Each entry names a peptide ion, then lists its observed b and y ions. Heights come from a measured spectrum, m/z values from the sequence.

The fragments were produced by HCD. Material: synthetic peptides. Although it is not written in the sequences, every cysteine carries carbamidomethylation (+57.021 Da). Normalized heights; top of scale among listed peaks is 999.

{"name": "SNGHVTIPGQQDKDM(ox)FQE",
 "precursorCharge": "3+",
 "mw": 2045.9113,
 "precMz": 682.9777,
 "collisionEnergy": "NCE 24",
 "msms": [[148.06, 500, "y1"], [276.12, 178, "y2"], [396.16, 35, "b4"], [403.71, 61, "b8++"], [423.19, 63, "y3"], [495.23, 98, "b5"], [496.25, 110, "b10++"], [560.28, 111, "b11++"], [669.79, 394, "y11++"], [709.36, 999, "b7"], [739.36, 144, "b14++"], [812.87, 544, "b15++"], [863.44, 129, "b9"], [886.41, 568, "b16++"], [923.43, 162, "y16++"], [928.37, 93, "y7"], [950.44, 193, "b17++"], [991.50, 120, "b10"], [1056.43, 83, "y8"]]}

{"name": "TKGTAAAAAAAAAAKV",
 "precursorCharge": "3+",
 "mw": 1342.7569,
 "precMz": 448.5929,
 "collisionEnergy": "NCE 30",
 "msms": [[118.09, 120, "y1"], [230.15, 97, "b2"], [246.18, 457, "y2"], [265.67, 65, "y6++"], [287.17, 57, "b3"], [301.17, 162, "b7++"], [317.22, 312, "y3"], [336.69, 368, "b8++"], [372.21, 301, "b9++"], [388.26, 517, "y4"], [407.72, 187, "b10++"], [443.24, 129, "b11++"], [459.29, 800, "y5"], [478.76, 36, "b12++"], [514.28, 24, "b13++"], [530.33, 749, "y6"], [601.33, 999, "b7"], [672.37, 929, "b8"], [743.40, 637, "b9"], [814.44, 273, "b10"], [885.48, 56, "b11"], [956.52, 29, "b12"], [1098.59, 22, "b14"]]}

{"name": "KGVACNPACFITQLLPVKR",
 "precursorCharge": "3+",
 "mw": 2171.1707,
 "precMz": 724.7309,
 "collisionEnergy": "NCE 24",
 "msms": [[175.12, 227, "y1"], [399.70, 86, "b8++"], [427.28, 108, "y7++"], [477.81, 320, "y8++"], [479.72, 240, "b9++"], [499.34, 999, "y4"], [516.26, 61, "b5"], [534.35, 118, "y9++"], [553.25, 528, "b10++"], [607.88, 91, "y10++"], [609.79, 366, "b11++"], [612.42, 796, "y5"], [630.30, 273, "b6"], [660.32, 567, "b12++"], [771.94, 131, "y13++"], [780.89, 595, "b14++"], [798.39, 159, "b8"], [837.43, 142, "b15++"], [853.56, 369, "y7"], [908.98, 96, "y15++"], [944.50, 131, "y16++"], [954.61, 911, "y8"], [958.42, 219, "b9"], [1022.55, 360, "y18++"], [1067.69, 137, "y9"], [1105.49, 370, "b10"], [1218.58, 175, "b11"]]}